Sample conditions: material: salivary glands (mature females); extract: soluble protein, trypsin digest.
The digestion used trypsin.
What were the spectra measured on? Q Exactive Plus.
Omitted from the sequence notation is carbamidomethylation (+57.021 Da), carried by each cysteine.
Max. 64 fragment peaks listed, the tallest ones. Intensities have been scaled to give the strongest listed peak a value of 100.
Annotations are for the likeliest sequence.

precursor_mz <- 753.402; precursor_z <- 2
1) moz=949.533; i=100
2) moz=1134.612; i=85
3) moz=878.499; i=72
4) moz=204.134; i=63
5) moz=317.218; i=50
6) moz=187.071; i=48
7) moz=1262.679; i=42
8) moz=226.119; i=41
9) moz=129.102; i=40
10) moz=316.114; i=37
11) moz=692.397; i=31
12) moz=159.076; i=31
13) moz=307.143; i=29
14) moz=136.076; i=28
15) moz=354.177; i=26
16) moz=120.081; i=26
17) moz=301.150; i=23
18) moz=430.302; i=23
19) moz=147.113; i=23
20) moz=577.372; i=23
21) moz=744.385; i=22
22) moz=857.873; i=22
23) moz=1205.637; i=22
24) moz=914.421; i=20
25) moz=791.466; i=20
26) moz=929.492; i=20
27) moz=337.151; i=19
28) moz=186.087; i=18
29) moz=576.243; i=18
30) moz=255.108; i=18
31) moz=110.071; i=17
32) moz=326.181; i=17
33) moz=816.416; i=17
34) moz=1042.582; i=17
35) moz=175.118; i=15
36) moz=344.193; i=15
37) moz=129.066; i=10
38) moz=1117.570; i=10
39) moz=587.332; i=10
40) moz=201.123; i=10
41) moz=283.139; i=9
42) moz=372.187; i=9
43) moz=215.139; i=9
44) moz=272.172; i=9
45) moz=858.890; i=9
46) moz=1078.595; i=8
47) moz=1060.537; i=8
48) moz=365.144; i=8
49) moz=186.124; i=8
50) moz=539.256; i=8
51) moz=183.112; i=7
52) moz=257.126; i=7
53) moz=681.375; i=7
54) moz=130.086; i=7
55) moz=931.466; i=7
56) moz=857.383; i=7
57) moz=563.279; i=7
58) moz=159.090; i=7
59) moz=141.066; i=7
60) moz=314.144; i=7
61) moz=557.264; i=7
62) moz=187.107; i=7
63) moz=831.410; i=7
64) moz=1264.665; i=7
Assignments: y1 +K at 147.11, y2 +G at 204.13, y3 +L at 317.22, y4 +L at 430.30, y5 +F at 577.37, y6 +D at 692.40, y7 +V at 791.47, y8 +S at 878.50, y9 +A at 949.53, y11 +GQ at 1134.61, y13 +GA at 1262.68, y14++ +V at 681.38, b4 at 301.15, b5 +A at 372.19, b7 +GQ at 557.26, y1-H2O at 129.10, y1-NH3 at 130.09, y2-H2O at 186.12, y2-NH3 at 187.11, b3-H2O at 226.12, b4-H2O at 283.14, b5-H2O at 354.18, b7-H2O at 539.26, a5 at 344.19, internal-GA at 129.07, internal-AS-H2O at 141.07, internal-AS at 159.08, internal-GQ at 186.09, internal-AGQ at 257.13, internal-GAGQ at 314.14, imm. F at 120.08
Call: GSVGAGQASVDFLLGK
How sure: 0.99
Modified residues: none; Theoretical neutral mass: 1504.7886 Da; Matched intensity: 62%; Bond coverage: 13 of 15; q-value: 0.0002; Measured neutral mass: 1504.789 Da